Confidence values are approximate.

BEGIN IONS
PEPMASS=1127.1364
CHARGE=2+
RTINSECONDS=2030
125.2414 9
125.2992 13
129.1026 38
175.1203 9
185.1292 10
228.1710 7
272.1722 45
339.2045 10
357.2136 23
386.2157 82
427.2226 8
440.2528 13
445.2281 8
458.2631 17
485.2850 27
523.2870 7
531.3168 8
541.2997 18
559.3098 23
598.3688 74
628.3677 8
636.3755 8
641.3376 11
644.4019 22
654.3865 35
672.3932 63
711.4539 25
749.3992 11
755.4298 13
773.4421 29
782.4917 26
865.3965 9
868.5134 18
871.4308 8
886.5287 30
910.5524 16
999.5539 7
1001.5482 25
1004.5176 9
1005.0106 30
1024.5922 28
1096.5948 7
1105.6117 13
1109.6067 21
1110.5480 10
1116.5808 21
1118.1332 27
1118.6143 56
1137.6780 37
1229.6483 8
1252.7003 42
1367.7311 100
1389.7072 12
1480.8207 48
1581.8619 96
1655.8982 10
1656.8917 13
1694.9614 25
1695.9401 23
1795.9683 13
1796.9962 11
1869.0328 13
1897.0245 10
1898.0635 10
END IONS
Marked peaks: 175.1203 is y1, 272.1722 is y2, 386.2157 is y3, 485.2850 is y4, 598.3688 is y5, 711.4539 is y6, 782.4917 is y7, 910.5524 is y8, 1024.5922 is y9, 1137.6780 is y10, 1252.7003 is y11, 1367.7311 is y12, 1480.8207 is y13, 1581.8619 is y14, 1694.9614 is y15, 1897.0245 is y17, 228.1710 is b2, 357.2136 is b3, 458.2631 is b4, 559.3098 is b5, 672.3932 is b6, 773.4421 is b7, 886.5287 is b8, 1001.5482 is b9, 1116.5808 is b10, 1655.8982 is b15, 339.2045 is b3-H2O, 440.2528 is b4-H2O, 541.2997 is b5-H2O, 654.3865 is b6-H2O, 755.4298 is b7-H2O, 868.5134 is b8-H2O, 531.3168 is a5, 644.4019 is a6, 1118.1332 is prec-H2O^2, 1118.6143 is prec-NH3^2, 185.1292 is AI internal, 445.2281 is ETTI internal, 1656.8917 is b15 13C
Candidate sequences:
1. KVETTITIDDLNQAILVNPR [firm, 99%]
PTMs: none
Share of listed intensity explained: 79%
Source protein: CBS domain-containing protein (MMP1359, Q6LXJ1)
Residues: 136-155
Stretches of unproven order: K1-V2

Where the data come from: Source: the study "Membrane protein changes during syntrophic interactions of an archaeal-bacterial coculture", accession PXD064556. Species listed for the study: Nitratidesulfovibrio vulgaris str. Hildenborough and Methanococcus maripaludis S2. Recorded for this sample: treatment: monoculture; material: whole cells; medium: CCMA medium, anaerobic, 37 °C; time: stationary phase. Enzyme: trypsin. Instrument: Orbitrap Exploris 480, HCD.